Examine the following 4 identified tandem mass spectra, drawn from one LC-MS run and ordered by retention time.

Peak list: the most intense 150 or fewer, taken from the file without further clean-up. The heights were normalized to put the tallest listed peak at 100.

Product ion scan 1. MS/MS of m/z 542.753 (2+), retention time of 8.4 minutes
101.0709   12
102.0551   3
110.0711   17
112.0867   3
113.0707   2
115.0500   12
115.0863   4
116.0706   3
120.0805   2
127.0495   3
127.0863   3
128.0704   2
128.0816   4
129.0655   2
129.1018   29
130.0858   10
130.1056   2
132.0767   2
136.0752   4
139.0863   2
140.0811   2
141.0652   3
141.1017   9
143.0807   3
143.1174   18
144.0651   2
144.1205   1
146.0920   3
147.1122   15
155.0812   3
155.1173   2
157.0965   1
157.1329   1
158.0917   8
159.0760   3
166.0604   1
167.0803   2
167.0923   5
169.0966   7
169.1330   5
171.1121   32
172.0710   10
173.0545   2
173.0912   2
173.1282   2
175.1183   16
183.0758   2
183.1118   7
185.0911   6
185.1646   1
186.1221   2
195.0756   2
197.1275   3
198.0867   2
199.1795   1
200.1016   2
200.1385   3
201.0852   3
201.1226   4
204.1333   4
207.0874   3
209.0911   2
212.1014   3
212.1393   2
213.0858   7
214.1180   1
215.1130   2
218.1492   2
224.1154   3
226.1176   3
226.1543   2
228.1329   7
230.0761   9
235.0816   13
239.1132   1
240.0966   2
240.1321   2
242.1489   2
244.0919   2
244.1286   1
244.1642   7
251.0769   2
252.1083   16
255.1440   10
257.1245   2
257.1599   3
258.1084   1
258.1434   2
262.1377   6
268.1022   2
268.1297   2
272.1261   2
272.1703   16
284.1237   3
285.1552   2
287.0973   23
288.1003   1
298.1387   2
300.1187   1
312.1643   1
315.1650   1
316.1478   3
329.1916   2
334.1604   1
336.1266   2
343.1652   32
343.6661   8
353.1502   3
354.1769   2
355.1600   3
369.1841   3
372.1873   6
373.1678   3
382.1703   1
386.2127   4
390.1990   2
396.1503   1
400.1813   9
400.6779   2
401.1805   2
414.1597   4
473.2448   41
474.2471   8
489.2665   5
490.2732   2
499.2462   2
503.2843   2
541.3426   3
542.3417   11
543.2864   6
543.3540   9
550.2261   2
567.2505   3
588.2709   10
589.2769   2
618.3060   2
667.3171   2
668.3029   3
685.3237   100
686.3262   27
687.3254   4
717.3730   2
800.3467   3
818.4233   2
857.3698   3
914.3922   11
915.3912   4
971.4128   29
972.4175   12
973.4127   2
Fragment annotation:
m/z 175.1183: y1
m/z 272.1703: y2
m/z 386.2127: y3
m/z 473.2448: y4
m/z 588.2709: y5
m/z 685.3237: y6
m/z 343.1652: y6^2+
m/z 800.3467: y7
m/z 400.6779: y7^2+
m/z 857.3698: y8
m/z 914.3922: y9
m/z 971.4128: y10
m/z 171.1121: b2
m/z 228.1329: b3
m/z 285.1552: b4
m/z 400.1813: b5
m/z 158.0917: y1-17
m/z 255.1440: y2-17
m/z 369.1841: y3-17
m/z 667.3171: y6-18
m/z 668.3029: y6-17
m/z 334.1604: y6-18^2+
m/z 382.1703: b5-18
m/z 143.1174: a2
m/z 200.1385: a3
m/z 257.1599: a4
m/z 372.1873: a5
m/z 115.0500: GG internal
m/z 172.0710: GGG internal
m/z 173.0545: GD internal
m/z 185.0911: DP-28 internal
m/z 212.1014: NP internal
m/z 213.0858: DP internal
m/z 230.0761: GGD internal
m/z 287.0973: GGGD internal
m/z 300.1187: PDS internal
m/z 414.1597: PDSN internal
m/z 112.0867: Imm-R-17
m/z 144.1205: a2 isotope
m/z 288.1003: GGGD internal isotope
m/z 343.6661: y6^2+ isotope
m/z 401.1805: b5 isotope
m/z 474.2471: y4 isotope
m/z 589.2769: y5 isotope
m/z 686.3262: y6 isotope
m/z 687.3254: y6 2nd isotope
m/z 915.3912: y9 isotope
m/z 972.4175: y10 isotope
m/z 973.4127: y10 2nd isotope
Ranking:
* LGGGDPDSNPR: 0.99
Chemical formula: C43H69N15O18

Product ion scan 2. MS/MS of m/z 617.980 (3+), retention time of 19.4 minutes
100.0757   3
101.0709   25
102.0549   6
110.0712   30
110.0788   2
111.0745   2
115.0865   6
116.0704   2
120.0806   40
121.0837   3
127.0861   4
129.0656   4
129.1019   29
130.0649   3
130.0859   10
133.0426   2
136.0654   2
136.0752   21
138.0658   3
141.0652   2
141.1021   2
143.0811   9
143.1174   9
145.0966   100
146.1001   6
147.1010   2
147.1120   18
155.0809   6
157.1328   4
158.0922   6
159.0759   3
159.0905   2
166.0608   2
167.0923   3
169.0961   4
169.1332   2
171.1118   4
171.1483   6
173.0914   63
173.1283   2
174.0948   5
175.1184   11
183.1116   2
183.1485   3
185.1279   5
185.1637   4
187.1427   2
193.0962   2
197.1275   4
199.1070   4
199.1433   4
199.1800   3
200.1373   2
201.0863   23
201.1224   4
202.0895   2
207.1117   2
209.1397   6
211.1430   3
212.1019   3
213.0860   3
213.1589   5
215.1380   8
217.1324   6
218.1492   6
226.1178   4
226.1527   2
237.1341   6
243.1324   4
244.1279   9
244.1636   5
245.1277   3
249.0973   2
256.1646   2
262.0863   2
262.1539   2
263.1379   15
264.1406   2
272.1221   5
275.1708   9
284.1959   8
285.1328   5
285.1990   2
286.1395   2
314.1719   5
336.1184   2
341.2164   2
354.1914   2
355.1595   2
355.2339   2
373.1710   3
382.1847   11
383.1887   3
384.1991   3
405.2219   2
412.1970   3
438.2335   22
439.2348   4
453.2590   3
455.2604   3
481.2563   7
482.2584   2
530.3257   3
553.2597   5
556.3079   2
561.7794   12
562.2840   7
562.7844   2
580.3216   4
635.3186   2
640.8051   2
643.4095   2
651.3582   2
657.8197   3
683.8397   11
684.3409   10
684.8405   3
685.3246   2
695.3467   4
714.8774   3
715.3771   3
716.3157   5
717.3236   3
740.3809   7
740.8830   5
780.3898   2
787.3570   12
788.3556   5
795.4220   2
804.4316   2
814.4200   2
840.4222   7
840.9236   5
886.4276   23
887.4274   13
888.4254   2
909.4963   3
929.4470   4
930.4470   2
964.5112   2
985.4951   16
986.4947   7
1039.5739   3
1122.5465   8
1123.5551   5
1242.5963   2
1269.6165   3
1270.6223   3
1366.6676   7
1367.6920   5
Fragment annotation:
m/z 147.1120: y1
m/z 218.1492: y2
m/z 275.1708: y3
m/z 438.2335: y4
m/z 553.2597: y5
m/z 716.3157: y6
m/z 787.3570: y7
m/z 886.4276: y8
m/z 985.4951: y9
m/z 1122.5465: y10
m/z 561.7794: y10^2+
m/z 1269.6165: y11
m/z 635.3186: y11^2+
m/z 1366.6676: y12
m/z 683.8397: y12^2+
m/z 740.3809: y13^2+
m/z 840.4222: y15^2+
m/z 173.0914: b2
m/z 244.1279: b3
m/z 373.1710: b4
m/z 129.1019: y1-18
m/z 130.0859: y1-17
m/z 200.1373: y2-18
m/z 201.1224: y2-17
m/z 155.0809: b2-18
m/z 226.1178: b3-18
m/z 355.1595: b4-18
m/z 145.0966: a2
m/z 101.0709: GA-28 internal
m/z 115.0865: AA-28 internal
m/z 129.0656: GA internal
m/z 143.0811: AA internal
m/z 143.1174: VA-28 internal
m/z 171.1118: VA internal
m/z 171.1483: VV-28 internal
m/z 183.1485: LP-28 internal
m/z 199.1433: VV internal
m/z 201.0863: AE internal
m/z 209.1397: HV-28 internal
m/z 211.1430: LP internal
m/z 215.1380: EL-28 internal
m/z 217.1324: PF-28 internal
m/z 237.1341: HV internal
m/z 243.1324: EL internal
m/z 245.1277: PF internal
m/z 272.1221: AAE internal
m/z 285.1328: FH internal
m/z 314.1719: AEL internal
m/z 336.1184: DYG internal
m/z 382.1847: PFH internal
m/z 384.1991: FHV internal
m/z 481.2563: PFHV internal
m/z 580.3216: PFHVV internal
m/z 651.3582: PFHVVA internal
m/z 102.0549: Imm-E
m/z 110.0712: Imm-H
m/z 120.0806: Imm-F
m/z 136.0752: Imm-Y
m/z 111.0745: Imm-H isotope
m/z 121.0837: Imm-F isotope
m/z 146.1001: a2 isotope
m/z 174.0948: b2 isotope
m/z 202.0895: AE internal isotope
m/z 383.1887: PFH internal isotope
m/z 439.2348: y4 isotope
m/z 482.2584: PFHV internal isotope
m/z 562.2840: y10^2+ isotope
m/z 562.7844: y10^2+ 2nd isotope
m/z 684.3409: y12^2+ isotope
m/z 684.8405: y12^2+ 2nd isotope
m/z 717.3236: y6 isotope
m/z 740.8830: y13^2+ isotope
m/z 788.3556: y7 isotope
m/z 840.9236: y15^2+ isotope
m/z 887.4274: y8 isotope
m/z 888.4254: y8 2nd isotope
m/z 986.4947: y9 isotope
m/z 1123.5551: y10 isotope
m/z 1270.6223: y11 isotope
Ranking:
* TAAELPFHVVAYDYGAK: 0.99
Chemical formula: C87H126N20O25

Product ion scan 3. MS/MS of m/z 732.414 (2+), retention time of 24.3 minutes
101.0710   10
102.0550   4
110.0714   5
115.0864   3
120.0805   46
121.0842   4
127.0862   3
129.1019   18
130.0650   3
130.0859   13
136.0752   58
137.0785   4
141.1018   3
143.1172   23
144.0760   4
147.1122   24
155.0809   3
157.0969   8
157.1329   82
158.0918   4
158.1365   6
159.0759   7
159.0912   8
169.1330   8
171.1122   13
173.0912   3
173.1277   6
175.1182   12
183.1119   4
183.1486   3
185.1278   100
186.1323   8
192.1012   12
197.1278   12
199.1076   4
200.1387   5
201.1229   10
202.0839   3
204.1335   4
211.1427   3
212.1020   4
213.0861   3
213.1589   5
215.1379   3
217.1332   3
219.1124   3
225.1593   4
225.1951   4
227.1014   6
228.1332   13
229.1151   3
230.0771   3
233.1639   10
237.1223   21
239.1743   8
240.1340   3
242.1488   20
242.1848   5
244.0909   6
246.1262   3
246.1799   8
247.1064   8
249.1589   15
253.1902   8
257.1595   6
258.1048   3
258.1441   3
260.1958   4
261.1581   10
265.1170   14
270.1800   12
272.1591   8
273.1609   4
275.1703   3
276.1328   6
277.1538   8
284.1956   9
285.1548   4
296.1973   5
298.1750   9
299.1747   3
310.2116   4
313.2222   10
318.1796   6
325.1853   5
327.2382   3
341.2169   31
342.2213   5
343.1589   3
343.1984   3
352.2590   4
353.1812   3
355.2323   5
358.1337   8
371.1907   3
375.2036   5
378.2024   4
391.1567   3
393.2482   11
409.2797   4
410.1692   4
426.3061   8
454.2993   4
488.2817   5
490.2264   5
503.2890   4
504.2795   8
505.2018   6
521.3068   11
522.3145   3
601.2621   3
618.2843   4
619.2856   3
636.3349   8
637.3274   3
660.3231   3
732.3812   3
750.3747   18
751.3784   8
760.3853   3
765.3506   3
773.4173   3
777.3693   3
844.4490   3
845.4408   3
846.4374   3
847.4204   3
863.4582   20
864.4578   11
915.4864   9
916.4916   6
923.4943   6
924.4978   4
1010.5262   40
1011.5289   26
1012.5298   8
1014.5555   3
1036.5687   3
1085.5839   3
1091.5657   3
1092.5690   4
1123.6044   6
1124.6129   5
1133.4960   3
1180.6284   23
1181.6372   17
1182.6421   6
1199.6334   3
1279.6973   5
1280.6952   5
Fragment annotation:
m/z 147.1122: y1
m/z 246.1799: y2
m/z 393.2482: y3
m/z 521.3068: y4
m/z 636.3349: y5
m/z 750.3747: y6
m/z 863.4582: y7
m/z 1010.5262: y8
m/z 1123.6044: y9
m/z 1180.6284: y10
m/z 1279.6973: y11
m/z 185.1278: b2
m/z 284.1956: b3
m/z 341.2169: b4
m/z 454.2993: b5
m/z 129.1019: y1-18
m/z 130.0859: y1-17
m/z 504.2795: y4-17
m/z 845.4408: y7-18
m/z 846.4374: y7-17
m/z 157.1329: a2
m/z 313.2222: a4
m/z 426.3061: a5
m/z 143.1172: GI-28 internal
m/z 157.0969: VG internal
m/z 171.1122: GI internal
m/z 200.1387: LN-28 internal
m/z 213.1589: LV internal
m/z 228.1332: LN internal
m/z 230.0771: ND internal
m/z 233.1639: IF-28 internal
m/z 244.0909: DQ internal
m/z 261.1581: IF internal
m/z 270.1800: LVG internal
m/z 276.1328: QF internal
m/z 318.1796: GIF internal
m/z 343.1589: LND internal
m/z 358.1337: NDQ internal
m/z 375.2036: FLN internal
m/z 391.1567: DQF internal
m/z 488.2817: IFLN internal
m/z 490.2264: FLND internal
m/z 505.2018: NDQF internal
m/z 101.0710: Imm-Q
m/z 120.0805: Imm-F
m/z 121.0842: Imm-F isotope
m/z 158.1365: a2 isotope
m/z 186.1323: b2 isotope
m/z 342.2213: b4 isotope
m/z 522.3145: y4 isotope
m/z 751.3784: y6 isotope
m/z 864.4578: y7 isotope
m/z 1011.5289: y8 isotope
m/z 1012.5298: y8 2nd isotope
m/z 1124.6129: y9 isotope
m/z 1181.6372: y10 isotope
m/z 1182.6421: y10 2nd isotope
m/z 1280.6952: y11 isotope
Ranking:
* ALVGIFLNDQFVK: 0.99
Chemical formula: C70H110N16O18

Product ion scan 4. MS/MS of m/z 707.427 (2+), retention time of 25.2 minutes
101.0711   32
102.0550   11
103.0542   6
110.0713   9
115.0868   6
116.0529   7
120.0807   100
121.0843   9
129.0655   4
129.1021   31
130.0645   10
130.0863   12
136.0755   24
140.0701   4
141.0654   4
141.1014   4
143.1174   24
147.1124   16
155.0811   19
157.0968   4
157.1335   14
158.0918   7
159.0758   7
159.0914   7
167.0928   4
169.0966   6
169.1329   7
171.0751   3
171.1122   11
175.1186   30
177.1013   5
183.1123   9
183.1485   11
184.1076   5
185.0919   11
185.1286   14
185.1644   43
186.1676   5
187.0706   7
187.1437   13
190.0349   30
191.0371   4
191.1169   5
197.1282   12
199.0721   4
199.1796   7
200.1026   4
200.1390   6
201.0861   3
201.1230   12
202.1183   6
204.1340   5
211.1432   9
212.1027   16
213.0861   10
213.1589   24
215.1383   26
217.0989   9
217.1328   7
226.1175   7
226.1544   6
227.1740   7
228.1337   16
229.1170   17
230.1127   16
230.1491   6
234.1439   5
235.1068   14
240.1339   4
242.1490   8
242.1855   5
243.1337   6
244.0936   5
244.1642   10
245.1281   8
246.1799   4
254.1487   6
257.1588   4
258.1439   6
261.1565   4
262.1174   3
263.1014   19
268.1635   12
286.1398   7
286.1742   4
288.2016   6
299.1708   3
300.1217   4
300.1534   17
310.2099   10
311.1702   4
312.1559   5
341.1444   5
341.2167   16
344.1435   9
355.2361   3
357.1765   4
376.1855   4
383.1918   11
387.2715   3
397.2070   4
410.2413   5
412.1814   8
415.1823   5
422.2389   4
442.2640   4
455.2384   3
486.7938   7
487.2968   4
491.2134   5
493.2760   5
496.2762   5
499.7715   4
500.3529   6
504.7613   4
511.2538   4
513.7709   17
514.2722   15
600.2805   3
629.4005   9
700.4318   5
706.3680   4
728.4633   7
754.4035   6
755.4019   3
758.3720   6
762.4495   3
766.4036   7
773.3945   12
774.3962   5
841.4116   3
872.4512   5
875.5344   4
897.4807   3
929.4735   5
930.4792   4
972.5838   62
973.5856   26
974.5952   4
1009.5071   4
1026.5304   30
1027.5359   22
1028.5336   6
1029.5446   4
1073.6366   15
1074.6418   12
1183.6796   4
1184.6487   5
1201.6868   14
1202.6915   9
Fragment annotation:
m/z 175.1186: y1
m/z 288.2016: y2
m/z 387.2715: y3
m/z 500.3529: y4
m/z 629.4005: y5
m/z 728.4633: y6
m/z 875.5344: y7
m/z 972.5838: y8
m/z 486.7938: y8^2+
m/z 1073.6366: y9
m/z 1201.6868: y10
m/z 213.1589: b2
m/z 341.2167: b3
m/z 442.2640: b4
m/z 158.0918: y1-17
m/z 1183.6796: y10-18
m/z 185.1644: a2
m/z 376.1855: FVE internal
m/z 101.0711: Imm-Q
m/z 102.0550: Imm-E
m/z 120.0807: Imm-F
m/z 121.0843: Imm-F isotope
m/z 186.1676: a2 isotope
m/z 487.2968: y8^2+ isotope
m/z 973.5856: y8 isotope
m/z 974.5952: y8 2nd isotope
m/z 1074.6418: y9 isotope
m/z 1202.6915: y10 isotope
Ranking:
* IVQTPFVELVLR: 0.99
Chemical formula: C67H112N16O17

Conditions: Protein cleavage by trypsin. Instrument: Q Exactive HF (fragmentation by HCD).